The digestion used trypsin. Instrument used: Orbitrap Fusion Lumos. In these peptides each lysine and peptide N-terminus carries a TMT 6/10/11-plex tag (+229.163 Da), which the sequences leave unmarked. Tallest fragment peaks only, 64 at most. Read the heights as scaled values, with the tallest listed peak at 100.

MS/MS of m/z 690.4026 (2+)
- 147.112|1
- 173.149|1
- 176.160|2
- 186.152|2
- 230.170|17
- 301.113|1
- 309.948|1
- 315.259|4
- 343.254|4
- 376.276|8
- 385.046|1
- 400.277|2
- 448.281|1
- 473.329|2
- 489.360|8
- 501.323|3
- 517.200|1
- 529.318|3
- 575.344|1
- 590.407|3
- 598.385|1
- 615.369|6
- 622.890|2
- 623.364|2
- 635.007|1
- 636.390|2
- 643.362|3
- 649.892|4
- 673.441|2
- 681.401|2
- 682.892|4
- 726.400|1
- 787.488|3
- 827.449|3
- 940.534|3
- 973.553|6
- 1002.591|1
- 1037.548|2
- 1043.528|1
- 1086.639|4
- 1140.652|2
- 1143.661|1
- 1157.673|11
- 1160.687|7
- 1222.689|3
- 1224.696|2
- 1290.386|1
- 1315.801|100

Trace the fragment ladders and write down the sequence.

The 2+ precursor at m/z 690.4026 corresponds to a neutral mass of 1378.791 Da.

The y-ion series, read from the C-terminus, with a start of 19.018 (water plus a proton):
y1 376.276: +357.258 = K(+229.16)
y2 489.360: +113.084 = L/I
y3 590.407: +101.047 = T
y(n) 1037.548: +447.141 = a stretch of undetermined residues
Remainder from the last y ion to MH+: 342.25 = L/I with the terminal +229.16

The b series goes from the N-terminus, and its starting value is a proton (1.007):
b1 343.254: +342.247 = L/I with the terminal +229.16
b2 400.277: +57.023 = G
b3 529.318: +129.041 = E
b4 643.362: +114.044 = N

From b 643.362, y 590.407 and the neutral mass: 147.04 = M(+15.99)

The matched sequence, LGENM[Oxidation]TLK, has a theoretical mass of 1378.790 Da. The mass differences alone cannot distinguish L from I.

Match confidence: 0.99
Marked peaks:
mz,ion
230.170,tag ion
315.259,a1
343.254,b1
376.276,y1
400.277,b2
489.360,y2
501.323,a3
529.318,b3
590.407,y3
615.369,a4
643.362,b4
673.441,y4-CH4SO
681.401,prec-H2O 2+
726.400,b5-CH4SO
787.488,y5-CH4SO
827.449,b6-CH4SO
940.534,b7-CH4SO
973.553,y7-CH4SO
1037.548,y7